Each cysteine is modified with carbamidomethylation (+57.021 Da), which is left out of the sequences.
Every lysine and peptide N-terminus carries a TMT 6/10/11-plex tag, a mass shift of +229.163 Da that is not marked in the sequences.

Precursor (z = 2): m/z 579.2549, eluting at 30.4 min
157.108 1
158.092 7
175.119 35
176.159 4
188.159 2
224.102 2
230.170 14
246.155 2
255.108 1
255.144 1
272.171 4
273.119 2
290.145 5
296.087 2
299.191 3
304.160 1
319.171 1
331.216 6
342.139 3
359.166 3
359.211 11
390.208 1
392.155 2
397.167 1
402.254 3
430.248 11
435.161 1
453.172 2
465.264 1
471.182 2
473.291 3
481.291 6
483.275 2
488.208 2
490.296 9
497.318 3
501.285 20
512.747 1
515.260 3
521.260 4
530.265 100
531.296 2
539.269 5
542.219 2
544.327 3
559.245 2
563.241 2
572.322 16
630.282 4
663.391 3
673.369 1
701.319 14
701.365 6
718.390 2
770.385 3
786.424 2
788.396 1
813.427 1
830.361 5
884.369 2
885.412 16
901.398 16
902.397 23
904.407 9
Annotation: 157.108 y1-H2O, 158.092 y1-NH3, 175.119 y1, 230.170 cleaved tag, 273.119 y2-NH3, 290.145 y2, 331.216 a1, 359.166 y3-H3PO4, 359.211 b1, 402.254 a2, 430.248 b2, 473.291 a3, 483.275 b3-H2O, 488.208 y4-H3PO4, 501.285 b3, 530.265 p-H3PO4²⁺, 544.327 a4, 559.245 y5-H3PO4, 572.322 b4, 630.282 y6-H3PO4, 673.369 a5, 701.319 y7-H3PO4, 701.365 b5, 770.385 b6-H3PO4, 885.412 b7-H3PO4
Candidates:
#1 EAAAES(ph)DR (prob. 99%)
Molecular formula: C40[13C]4H74N12[15N]O21P; Theoretical neutral mass: 1156.4964 Da; Error: -1.0 ppm; Share of listed intensity explained: 68%; From protein: E3 ubiquitin-protein ligase RNF139 (RNF139, Q8WU17); Position in protein: 620-627; Order not fixed by the main ion series: none

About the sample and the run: The material is from Homo sapiens. The sample: material: cells; medium: IMDM with GlutaMAX and 10% fetal bovine serum; extract: pSer/pThr phosphopeptides (Ti4+-IMAC). Protease used: trypsin. Fragmentation: HCD; instrument: Q Exactive Plus.